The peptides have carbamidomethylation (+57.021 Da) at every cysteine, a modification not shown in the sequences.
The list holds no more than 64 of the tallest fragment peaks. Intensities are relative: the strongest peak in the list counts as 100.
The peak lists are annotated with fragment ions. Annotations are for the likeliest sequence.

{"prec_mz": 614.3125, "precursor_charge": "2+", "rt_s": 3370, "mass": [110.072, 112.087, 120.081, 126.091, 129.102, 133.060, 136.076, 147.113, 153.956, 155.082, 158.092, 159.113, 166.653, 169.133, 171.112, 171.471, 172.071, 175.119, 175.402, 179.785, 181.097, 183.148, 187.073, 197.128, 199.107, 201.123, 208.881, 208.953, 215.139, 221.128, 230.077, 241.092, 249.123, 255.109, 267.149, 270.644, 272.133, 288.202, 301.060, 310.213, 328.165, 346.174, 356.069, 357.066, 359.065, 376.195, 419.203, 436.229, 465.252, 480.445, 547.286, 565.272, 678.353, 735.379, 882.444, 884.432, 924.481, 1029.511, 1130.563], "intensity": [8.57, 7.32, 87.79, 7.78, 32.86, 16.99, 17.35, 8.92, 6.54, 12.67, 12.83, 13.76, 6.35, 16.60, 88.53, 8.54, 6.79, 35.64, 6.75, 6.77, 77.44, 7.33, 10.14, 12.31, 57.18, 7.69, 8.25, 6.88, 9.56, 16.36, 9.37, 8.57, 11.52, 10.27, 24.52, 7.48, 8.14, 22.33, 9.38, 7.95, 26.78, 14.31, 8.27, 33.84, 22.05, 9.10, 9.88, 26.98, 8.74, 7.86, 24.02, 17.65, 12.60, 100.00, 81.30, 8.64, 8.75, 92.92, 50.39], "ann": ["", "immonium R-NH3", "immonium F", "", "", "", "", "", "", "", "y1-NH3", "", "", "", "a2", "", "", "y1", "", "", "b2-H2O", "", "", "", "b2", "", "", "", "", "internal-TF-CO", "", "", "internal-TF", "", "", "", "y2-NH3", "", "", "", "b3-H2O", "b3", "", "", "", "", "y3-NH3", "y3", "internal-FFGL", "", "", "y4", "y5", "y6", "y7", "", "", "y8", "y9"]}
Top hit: PTFFGLEFNR [very high, 99%]
Modifications: none
Formula: C59H82N14O15
Mass error: +1.7 ppm
Matched intensity: 65%
Observed mass: 1226.610 Da

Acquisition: Protease: trypsin. For these measurements the instrument was Q Exactive and fragmentation was done by HCD.